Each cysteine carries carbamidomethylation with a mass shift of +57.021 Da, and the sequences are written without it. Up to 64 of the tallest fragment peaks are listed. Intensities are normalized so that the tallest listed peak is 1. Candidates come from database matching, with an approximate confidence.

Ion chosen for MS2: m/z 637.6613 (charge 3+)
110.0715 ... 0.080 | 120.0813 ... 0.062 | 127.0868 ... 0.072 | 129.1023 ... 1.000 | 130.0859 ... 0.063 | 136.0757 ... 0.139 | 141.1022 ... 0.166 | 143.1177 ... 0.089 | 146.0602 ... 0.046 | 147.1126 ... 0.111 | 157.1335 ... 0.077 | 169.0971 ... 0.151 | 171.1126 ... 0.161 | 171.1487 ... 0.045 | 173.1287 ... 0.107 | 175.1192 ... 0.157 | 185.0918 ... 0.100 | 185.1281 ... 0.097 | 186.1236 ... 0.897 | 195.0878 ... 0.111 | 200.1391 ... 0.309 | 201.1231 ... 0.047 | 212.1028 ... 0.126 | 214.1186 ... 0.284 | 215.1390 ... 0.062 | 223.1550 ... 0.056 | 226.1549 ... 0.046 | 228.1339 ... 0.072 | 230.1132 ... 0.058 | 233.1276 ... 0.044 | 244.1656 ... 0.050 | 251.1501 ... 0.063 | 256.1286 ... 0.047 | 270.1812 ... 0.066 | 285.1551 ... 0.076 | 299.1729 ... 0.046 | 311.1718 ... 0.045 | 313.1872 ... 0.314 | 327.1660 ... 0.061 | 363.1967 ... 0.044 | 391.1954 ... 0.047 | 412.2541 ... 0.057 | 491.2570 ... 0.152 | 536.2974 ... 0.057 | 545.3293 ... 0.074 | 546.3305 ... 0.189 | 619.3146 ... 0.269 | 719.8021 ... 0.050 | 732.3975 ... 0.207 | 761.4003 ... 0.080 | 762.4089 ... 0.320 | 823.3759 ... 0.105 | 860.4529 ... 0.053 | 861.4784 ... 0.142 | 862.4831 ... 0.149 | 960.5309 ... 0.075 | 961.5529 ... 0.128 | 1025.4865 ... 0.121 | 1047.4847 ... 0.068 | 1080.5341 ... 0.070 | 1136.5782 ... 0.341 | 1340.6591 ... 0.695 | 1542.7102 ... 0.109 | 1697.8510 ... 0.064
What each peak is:
136.0757 imm. Y
175.1192 y1
186.1236 a2
212.1028 internal ASA-H2O
214.1186 b2
230.1132 internal ASA
285.1551 b3
363.1967 y3
491.2570 y4
619.3146 y5
732.3975 y6
761.4003 y13-H2O^2+
1080.5341 y9
1340.6591 y11
1697.8510 y15
Ranked matches:
1. NVASAKPYGTW[+3.9949]LQQSTR	85%
Molecular formula: C83H131N25O27; Monoisotopic mass: 1909.9646 Da; Explained intensity: 36%; Bond coverage: 9 of 16; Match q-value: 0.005; Source protein: glutamate synthase (ferredoxin) (LOC100827937, I1GRK9); Protein's organism: Brachypodium distachyon

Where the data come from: The analysed material came from Brachypodium distachyon. The study looks for proteins that interact with the Brachypodium distachyon Regulator of Stress and Flowering protein (BdRFS) in healthy leaf tissue. An N-terminally His-SUMO-tagged BdRFS, truncated by its first 45 residues to make it soluble, was used as bait for co-immunoprecipitation, and the eluted proteins were identified by LC-MS/MS. Sample details: material: leaf; health: healthy; extract: co-immunoprecipitation eluate, in-gel trypsin digest. enzyme=trypsin. Acquisition was done on Q Exactive HF. The peak lists were processed by MaxQuant, which moves fragments of known charge to their 1+ m/z.